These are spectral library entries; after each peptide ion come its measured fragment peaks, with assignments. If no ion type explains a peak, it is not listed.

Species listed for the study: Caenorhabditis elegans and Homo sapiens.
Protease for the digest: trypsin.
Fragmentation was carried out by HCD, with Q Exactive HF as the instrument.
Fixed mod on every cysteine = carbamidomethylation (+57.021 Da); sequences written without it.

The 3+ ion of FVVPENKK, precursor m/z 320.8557
120.081 [100] = immonium F
72.081 [29] = immonium V
308.177 [18] = y(5)(2+)
129.102 [16] = y(1)-H2O
171.149 [15] = internal VV-CO
147.113 [13] = y(1)
615.346 [12] = y(5)
219.149 [12] = a(2)
84.081 [12] = immonium K-NH3
70.066 [10] = immonium P
130.086 [9] = y(1)-NH3
247.144 [4] = b(2)
389.251 [4] = y(3)
243.145 [3] = internal NK
102.055 [3] = immonium E
199.145 [3] = internal VV
469.241 [3] = internal PENK
341.146 [3] = internal PEN
299.171 [3] = y(5)-H2O(2+)
227.102 [3] = internal PE
518.295 [2] = y(4)
84.045 [2] = immonium E-H2O
199.108 [2] = internal PE-CO
275.208 [2] = y(2)
299.666 [2] = y(5)-NH3(2+)
209.092 [2] = internal PE-H2O
500.283 [1] = y(4)-H2O
197.129 [1] = internal VP
195.129 [1] = y(3)(2+)
Posterior probability: 0.99